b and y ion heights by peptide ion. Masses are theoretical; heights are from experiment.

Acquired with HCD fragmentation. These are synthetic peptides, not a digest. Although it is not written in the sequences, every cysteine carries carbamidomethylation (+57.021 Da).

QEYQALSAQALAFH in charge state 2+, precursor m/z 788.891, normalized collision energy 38
- 156.077: 100.0 y1
- 303.145: 46.0 y2
- 258.108: 35.0 b2
- 374.182: 28.0 y3
- 421.172: 25.0 b3
- 487.266: 11.0 y4
- 558.303: 8.0 y5
- 844.431: 6.0 y8
- 757.399: 3.0 y7
- 957.515: 3.0 y9
- 1028.552: 3.0 y10
- 686.362: 2.0 y6
- 549.230: 1.0 b4
- 620.267: 1.0 b5

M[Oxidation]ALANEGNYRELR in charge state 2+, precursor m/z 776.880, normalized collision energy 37
- 288.203: 100.0 y2
- 175.119: 67.0 y1
- 703.363: 48.0 y12++
- 454.241: 43.0 y7++
- 219.080: 31.0 b2
- 332.164: 26.0 b3
- 667.844: 22.0 y11++
- 611.302: 15.0 y10++
- 417.246: 14.0 y3
- 907.474: 12.0 y7
- 1221.597: 10.0 y10
- 1150.560: 8.0 y9
- 518.762: 7.0 y8++
- 575.784: 6.0 y9++
- 1036.517: 5.0 y8
- 425.730: 2.0 y6++
- 573.347: 2.0 y4

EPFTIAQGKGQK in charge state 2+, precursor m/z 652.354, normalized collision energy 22
- 716.405: 100.0 y7
- 587.833: 76.0 y11++
- 539.306: 49.0 y10++
- 332.193: 33.0 y3
- 829.489: 32.0 y8
- 517.309: 25.0 y5
- 645.368: 24.0 y6
- 930.537: 21.0 y9
- 147.113: 15.0 y1
- 659.340: 11.0 b6
- 1077.605: 11.0 y10
- 465.772: 9.0 y9++
- 475.219: 8.0 b4
- 972.515: 8.0 b9
- 1157.595: 8.0 b11
- 787.398: 7.0 b7
- 374.171: 4.0 b3
- 227.103: 3.0 b2
- 460.288: 3.0 y4

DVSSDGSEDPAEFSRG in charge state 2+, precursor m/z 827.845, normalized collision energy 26
- 763.373: 100.0 y7
- 878.400: 40.0 y8
- 466.241: 39.0 y4
- 1151.496: 33.0 y11
- 215.103: 32.0 b2
- 1007.443: 28.0 y9
- 319.172: 23.0 y3
- 720.797: 23.0 y14++
- 1266.523: 22.0 y12
- 1094.475: 18.0 y10
- 302.135: 17.0 b3
- 595.283: 16.0 y5
- 1440.587: 13.0 y14
- 1353.555: 12.0 y13
- 677.281: 10.0 y13++
- 892.317: 9.0 b9
- 666.321: 8.0 y6
- 232.140: 5.0 y2
- 633.765: 5.0 y12++
- 648.247: 5.0 b7
- 1189.449: 5.0 b12
- 561.215: 4.0 b6
- 1060.406: 4.0 b11

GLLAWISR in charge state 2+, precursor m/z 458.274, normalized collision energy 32
- 632.352: 100.0 y5
- 561.314: 79.0 y4
- 745.436: 48.0 y6
- 375.235: 24.0 y3
- 171.113: 23.0 b2
- 284.197: 23.0 b3
- 175.119: 18.0 y1
- 262.151: 9.0 y2
- 355.234: 4.0 b4

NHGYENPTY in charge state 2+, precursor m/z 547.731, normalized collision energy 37
- 715.279: 100.0 b6
- 252.109: 83.0 b2
- 601.237: 52.0 b5
- 309.131: 35.0 b3
- 182.081: 29.0 y1
- 472.194: 28.0 b4
- 283.129: 13.0 y2
- 380.182: 12.0 y3
- 358.143: 5.0 b6++
- 301.122: 2.0 b5++

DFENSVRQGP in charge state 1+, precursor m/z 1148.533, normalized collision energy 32
- 1033.506: 100.0 y9
- 757.395: 33.0 y7
- 848.390: 28.0 b7
- 593.220: 13.0 b5
- 457.252: 10.0 y4
- 643.352: 8.0 y6
- 556.320: 7.0 y5
- 976.448: 7.0 b8
- 263.103: 6.0 b2
- 301.151: 6.0 y3
- 392.145: 6.0 b3
- 506.188: 6.0 b4
- 692.289: 4.0 b6
- 886.438: 3.0 y8

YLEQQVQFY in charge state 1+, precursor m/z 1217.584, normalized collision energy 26
- 761.383: 100.0 b6
- 662.314: 81.0 b5
- 1036.510: 48.0 b8
- 889.441: 46.0 b7
- 534.256: 31.0 b4
- 406.197: 17.0 b3
- 277.155: 12.0 b2
- 457.208: 11.0 y3
- 684.335: 11.0 y5
- 812.394: 9.0 y6
- 182.081: 5.0 y1
- 329.150: 5.0 y2
- 556.277: 3.0 y4
- 941.436: 3.0 y7

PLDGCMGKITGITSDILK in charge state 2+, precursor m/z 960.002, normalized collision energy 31
- 773.866: 100.0 b15++
- 797.421: 46.9 y15++
- 854.934: 40.6 y16++
- 947.541: 34.4 y9
- 147.113: 31.2 y1
- 260.197: 31.2 y2
- 859.380: 28.1 b8
- 1060.625: 28.1 y10
- 1245.741: 25.0 y12
- 1546.724: 25.0 b15
- 911.476: 21.9 y17++
- 1243.617: 21.9 b12
- 326.171: 18.8 b3
- 846.493: 18.8 y8
- 543.223: 15.6 b5
- 676.388: 15.6 y6
- 972.464: 15.6 b9
- 373.281: 12.5 y3
- 830.408: 12.5 b16++
- 1073.512: 12.5 b10
- 1376.782: 12.5 y13
- 211.144: 9.4 b2
- 383.193: 9.4 b4
- 575.340: 9.4 y5
- 672.836: 9.4 b13++
- 1130.533: 9.4 b11
- 1188.720: 9.4 y11
- 1593.834: 9.4 y15
- 1659.808: 9.4 b16
- 674.264: 6.2 b6
- 1344.665: 6.2 b13
- 1708.861: 6.2 y16
- 1772.892: 6.2 b17